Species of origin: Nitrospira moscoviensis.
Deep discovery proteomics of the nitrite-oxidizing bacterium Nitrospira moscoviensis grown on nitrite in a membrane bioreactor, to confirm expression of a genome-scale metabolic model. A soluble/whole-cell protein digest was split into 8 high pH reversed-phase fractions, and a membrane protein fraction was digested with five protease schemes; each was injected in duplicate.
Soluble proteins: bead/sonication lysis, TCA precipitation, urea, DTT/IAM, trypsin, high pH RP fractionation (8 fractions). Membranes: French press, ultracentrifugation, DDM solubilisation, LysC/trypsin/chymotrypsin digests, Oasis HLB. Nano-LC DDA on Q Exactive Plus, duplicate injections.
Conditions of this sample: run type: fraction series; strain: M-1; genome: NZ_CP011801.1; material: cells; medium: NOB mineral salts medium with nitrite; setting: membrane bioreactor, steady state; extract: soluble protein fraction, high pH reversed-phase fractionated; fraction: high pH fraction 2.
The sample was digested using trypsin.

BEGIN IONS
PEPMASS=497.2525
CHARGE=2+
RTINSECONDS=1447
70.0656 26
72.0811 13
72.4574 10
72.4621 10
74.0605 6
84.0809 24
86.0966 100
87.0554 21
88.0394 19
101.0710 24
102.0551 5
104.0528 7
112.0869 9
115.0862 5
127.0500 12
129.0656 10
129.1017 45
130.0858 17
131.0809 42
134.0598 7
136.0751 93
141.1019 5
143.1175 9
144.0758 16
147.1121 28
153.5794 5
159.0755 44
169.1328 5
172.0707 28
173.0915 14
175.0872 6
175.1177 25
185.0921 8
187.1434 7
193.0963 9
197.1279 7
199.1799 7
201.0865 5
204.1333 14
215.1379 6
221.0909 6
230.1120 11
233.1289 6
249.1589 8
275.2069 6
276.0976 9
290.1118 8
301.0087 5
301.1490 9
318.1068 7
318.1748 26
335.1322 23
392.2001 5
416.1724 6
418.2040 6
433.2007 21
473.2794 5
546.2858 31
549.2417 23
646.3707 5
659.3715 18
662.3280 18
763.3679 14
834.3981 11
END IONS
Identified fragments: 147.11 is y1 +K, 204.13 is y2 +G, 318.17 is y3 +N, 433.20 is y4 +D, 546.29 is y5 +I, 659.37 is y6 +I, 172.07 is b2 +NG, 335.13 is b3 +Y, 129.10 is y1-H2O, 130.09 is y1-NH3, 301.15 is y3-NH3, 416.17 is y4-NH3, 318.11 is b3-NH3, 87.06 is a1, 144.08 is a2, 193.10 is int. GY-CO, 221.09 is int. GY, 84.08 is immonium K-NH3, 86.10 is immonium L/I, 88.04 is immonium D, 136.08 is immonium Y
Top hit: NGYIIDNGK (99%)
Mods: none | Chemical formula: C43H68N12O15 | Precursor mass error: -2.3 ppm | From protein: Uncharacterized protein (NITMOv2_3097, A0A0K2GEW9) | Location: 98-106 | Observed mass: 992.490 Da | Order not fixed by the main ion series: N1-G2
Probable second peptide in the scan: SAATLMNER, 2+, precursor 496.74. Ions: 159.08 is b2, 175.12 is y1, 230.11 is b3, 418.20 is y3, 549.24 is y4, 662.33 is y5, 763.37 is y6